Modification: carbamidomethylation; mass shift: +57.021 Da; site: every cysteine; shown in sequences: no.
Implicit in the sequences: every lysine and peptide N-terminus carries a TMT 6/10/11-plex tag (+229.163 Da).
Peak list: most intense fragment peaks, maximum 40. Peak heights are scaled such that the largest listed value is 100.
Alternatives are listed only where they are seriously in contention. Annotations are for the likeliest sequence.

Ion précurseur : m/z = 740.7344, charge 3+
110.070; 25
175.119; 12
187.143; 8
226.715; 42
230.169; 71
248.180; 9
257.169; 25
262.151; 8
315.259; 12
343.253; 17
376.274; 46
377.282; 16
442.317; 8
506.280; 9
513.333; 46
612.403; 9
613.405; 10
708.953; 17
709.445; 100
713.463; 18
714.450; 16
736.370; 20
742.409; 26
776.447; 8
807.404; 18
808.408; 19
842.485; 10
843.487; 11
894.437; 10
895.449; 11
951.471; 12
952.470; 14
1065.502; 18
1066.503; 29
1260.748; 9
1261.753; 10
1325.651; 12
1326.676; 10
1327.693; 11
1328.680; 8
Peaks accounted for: y1 +K at 376.274 | y2 +H at 513.333 | y2(2+) at 257.169 | y3 +V at 612.403 | y5 +ET at 842.485 | b2 +FE at 506.280 | b4 +TE at 736.370 | b5 +A at 807.404 | b6 +S at 894.437 | b7 +G at 951.471 | b8 +N at 1065.502 | imm H at 110.070 | tag ion at 230.169 | y1 iso1 at 377.282 | b5 iso1 at 808.408 | b6 iso1 at 895.449 | b7 iso1 at 952.470
Peptide: FETEASGNVTLETVHK
Probability correct: 99%
Alternatives: n/a
Calculated monoisotopic mass: 2219.1840 Da
Matched intensity: 48%
Backbone bonds with an ion: 10 of 15
Measured neutral mass: 2219.181 Da

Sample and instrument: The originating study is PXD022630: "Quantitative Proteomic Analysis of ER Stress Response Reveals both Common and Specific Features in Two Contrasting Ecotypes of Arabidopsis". Source species: Arabidopsis thaliana. Recorded for this sample: material: whole seedlings. For digestion, trypsin was used. Run on Q Exactive, fragmented with HCD.